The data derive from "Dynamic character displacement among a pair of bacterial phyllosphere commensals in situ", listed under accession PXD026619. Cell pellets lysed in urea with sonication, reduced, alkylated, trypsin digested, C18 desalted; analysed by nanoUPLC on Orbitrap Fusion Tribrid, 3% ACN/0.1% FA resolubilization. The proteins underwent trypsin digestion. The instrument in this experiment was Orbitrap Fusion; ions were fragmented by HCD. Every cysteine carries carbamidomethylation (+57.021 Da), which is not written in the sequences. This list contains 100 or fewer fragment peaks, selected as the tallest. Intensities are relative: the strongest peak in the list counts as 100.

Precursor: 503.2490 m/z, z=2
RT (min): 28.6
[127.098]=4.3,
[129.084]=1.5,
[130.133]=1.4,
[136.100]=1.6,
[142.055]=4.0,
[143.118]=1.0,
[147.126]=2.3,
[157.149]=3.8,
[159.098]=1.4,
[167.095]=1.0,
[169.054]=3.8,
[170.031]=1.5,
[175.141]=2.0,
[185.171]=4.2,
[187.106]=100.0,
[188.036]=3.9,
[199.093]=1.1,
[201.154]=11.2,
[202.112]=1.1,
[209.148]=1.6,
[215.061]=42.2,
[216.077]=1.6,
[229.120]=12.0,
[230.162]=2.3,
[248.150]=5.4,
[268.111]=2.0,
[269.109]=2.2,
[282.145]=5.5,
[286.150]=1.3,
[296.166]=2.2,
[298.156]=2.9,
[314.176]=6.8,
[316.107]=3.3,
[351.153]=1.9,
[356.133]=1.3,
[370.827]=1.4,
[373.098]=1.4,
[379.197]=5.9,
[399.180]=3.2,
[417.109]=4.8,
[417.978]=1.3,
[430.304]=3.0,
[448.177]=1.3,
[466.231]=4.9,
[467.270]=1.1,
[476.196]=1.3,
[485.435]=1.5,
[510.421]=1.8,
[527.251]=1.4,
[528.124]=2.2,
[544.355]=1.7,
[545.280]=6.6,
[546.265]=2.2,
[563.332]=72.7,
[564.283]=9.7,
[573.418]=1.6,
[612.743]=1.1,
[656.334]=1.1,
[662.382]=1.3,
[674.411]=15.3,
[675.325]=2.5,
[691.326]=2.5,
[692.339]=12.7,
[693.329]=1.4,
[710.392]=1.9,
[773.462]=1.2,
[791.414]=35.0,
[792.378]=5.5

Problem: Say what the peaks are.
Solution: y3 +MTK 379.197, y4 +S 466.231, y5++ +P 282.145, y6 +E 692.339, y7 +V 791.414, b3 +DVV 314.176, y5-H2O 545.280, y5-NH3 546.265, y6-NH3 675.325, b3-H2O 296.166, a2 187.106, internal VE 229.120

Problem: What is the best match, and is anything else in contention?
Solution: DVVEPSMTK
ID confidence: 99%

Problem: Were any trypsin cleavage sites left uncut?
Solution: None present.

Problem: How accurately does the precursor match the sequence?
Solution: That is an error of -1.4 ppm, since the calculated m/z is 503.2497.

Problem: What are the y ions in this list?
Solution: y3, y4, y5, y6 and y7.

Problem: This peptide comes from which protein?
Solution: Tetratricopeptide repeat protein (N4G62_17030, A0ABU5LUY1, Sphingomonas sanguinis), residues 15 to 23; the same sequence is also encoded elsewhere (other genes: 4).